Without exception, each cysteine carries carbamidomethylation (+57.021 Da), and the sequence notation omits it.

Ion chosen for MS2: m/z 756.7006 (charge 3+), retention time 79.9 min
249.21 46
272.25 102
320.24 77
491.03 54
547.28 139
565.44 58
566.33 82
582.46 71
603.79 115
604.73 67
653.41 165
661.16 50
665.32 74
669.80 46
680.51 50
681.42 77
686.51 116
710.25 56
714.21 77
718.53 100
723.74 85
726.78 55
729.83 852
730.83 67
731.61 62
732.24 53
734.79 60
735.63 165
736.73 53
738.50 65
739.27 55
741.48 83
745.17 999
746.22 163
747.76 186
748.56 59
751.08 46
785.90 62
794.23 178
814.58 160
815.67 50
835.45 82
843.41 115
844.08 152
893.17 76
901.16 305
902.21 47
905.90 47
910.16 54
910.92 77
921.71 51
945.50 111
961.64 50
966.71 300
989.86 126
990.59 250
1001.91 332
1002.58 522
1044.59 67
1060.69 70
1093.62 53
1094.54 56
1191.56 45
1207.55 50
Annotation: 272.25 = y(2) +PR, 686.51 = y(5) +YNH, 814.58 = y(7) +GA, 961.64 = y(8) +M[Oxidation], 1060.69 = y(9) +V, 794.23 = y(14)++, 843.41 = y(15)++ +V, 901.16 = y(16)++ +D, 966.71 = y(17)++ +M, 1001.91 = y(18)++ +A, 249.21 = b(2)-NH3, 320.24 = b(3)-NH3, 565.44 = b(5)-H2O, 566.33 = b(5)-NH3, 665.32 = b(6)-NH3, 747.76 = b(14)-H2O++, 815.67 = y(7) iso1
Assignment: QHAMDVNADLIVM[Oxidation]GAYNHPR
Assignment confidence: 65%
Close rivals: QHAM[Oxidation]DVNADLIVMGAYNHPR (confidence 35%)
The site of the modification is ambiguous.
Protein: Universal stress related protein (RL1868, Q1MI48)
Species: Rhizobium johnstonii
Neutral mass: 2267.080 Da

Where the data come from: The material is from Rhizobium johnstonii 3841. Sample conditions: strain: 3841; material: bacterial cells (nodule bacteroids mixed with free-living cells); mix: unlabelled pea nodule bacteroids vs 15N-labelled free-living cells (AMS with succinate). Digestion enzyme: trypsin. Peptides were fragmented with CID and the spectra were recorded on LTQ Orbitrap. Fragment m/z values are accurate only to about 0.5.